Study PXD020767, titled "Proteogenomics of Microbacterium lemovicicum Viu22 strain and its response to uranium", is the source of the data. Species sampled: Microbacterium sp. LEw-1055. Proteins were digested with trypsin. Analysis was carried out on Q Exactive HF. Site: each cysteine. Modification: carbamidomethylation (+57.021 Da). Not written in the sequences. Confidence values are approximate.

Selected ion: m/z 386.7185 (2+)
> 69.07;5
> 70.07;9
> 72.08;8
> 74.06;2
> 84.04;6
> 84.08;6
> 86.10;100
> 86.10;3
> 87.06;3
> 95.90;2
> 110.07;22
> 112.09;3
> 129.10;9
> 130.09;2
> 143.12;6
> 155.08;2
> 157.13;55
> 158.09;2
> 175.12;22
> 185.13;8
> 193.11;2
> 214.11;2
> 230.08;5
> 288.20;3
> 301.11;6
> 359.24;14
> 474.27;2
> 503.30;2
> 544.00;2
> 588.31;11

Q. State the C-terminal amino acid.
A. Residue: arginine (R).

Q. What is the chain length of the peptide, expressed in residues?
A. 7 amino acid residues.

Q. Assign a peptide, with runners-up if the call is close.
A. ALNDALR (0.99)

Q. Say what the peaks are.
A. 86.10 is immonium L/I | 87.06 is immonium N | 112.09 is immonium R-NH3 | 157.13 is a2 | 158.09 is y1-NH3 | 175.12 is y1 | 185.13 is b2 | 230.08 is internal ND | 288.20 is y2 | 301.11 is internal NDA | 359.24 is y3 | 474.27 is y4 | 588.31 is y5

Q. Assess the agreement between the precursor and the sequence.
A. By calculation the m/z is 386.7192, which means an error of -1.9 ppm.

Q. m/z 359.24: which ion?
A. The peak at m/z 359.24 belongs to y3, i.e. the last 3 residues (ALR), charge 1+.